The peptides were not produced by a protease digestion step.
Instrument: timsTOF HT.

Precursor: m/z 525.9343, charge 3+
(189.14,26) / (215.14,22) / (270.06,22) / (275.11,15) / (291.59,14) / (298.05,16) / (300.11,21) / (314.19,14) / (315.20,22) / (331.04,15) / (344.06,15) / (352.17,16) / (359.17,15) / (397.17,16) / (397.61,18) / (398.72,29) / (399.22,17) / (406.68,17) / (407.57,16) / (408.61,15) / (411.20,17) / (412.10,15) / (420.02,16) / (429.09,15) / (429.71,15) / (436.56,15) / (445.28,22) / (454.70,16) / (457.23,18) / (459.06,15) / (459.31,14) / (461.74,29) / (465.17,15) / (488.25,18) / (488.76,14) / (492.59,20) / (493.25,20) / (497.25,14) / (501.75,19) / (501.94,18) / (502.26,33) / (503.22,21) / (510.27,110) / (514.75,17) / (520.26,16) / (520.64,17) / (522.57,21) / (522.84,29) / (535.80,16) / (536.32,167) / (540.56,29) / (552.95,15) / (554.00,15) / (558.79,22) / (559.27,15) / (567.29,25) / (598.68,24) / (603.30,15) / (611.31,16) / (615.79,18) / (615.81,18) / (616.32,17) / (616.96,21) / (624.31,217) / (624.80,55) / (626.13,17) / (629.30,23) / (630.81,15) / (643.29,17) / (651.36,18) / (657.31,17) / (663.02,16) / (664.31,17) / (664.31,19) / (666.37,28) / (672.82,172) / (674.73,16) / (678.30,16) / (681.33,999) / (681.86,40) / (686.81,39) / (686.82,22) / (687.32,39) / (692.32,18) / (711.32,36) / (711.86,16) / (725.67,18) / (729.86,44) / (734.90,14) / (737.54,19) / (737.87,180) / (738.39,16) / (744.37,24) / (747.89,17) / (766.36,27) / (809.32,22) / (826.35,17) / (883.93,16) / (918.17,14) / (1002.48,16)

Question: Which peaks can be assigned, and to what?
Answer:
536.32: y_4
461.74: y_7^2
510.27: y_8^2
567.29: y_9^2
624.31: y_10^2
681.33: y_11^2
737.87: y_12^2
215.14: b_2
501.75: y_8-NH3^2
615.79: y_10-NH3^2
672.82: y_11-NH3^2
520.26: p-NH3^3

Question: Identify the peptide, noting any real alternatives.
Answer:
1) TLNNNPRDDFTLR 0.99

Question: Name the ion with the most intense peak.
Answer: The peak at m/z 681.33 comes from y_11^2, that is, the last 11 residues (NNNPRDDFTLR), charge 2+.

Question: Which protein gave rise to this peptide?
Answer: Sushi domain-containing protein 2 (Susd2, Q9DBX3), residues 595 to 607.

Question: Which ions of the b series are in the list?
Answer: b2.

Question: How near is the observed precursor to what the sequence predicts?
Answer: Computed m/z 525.9340, giving +0.6 ppm error.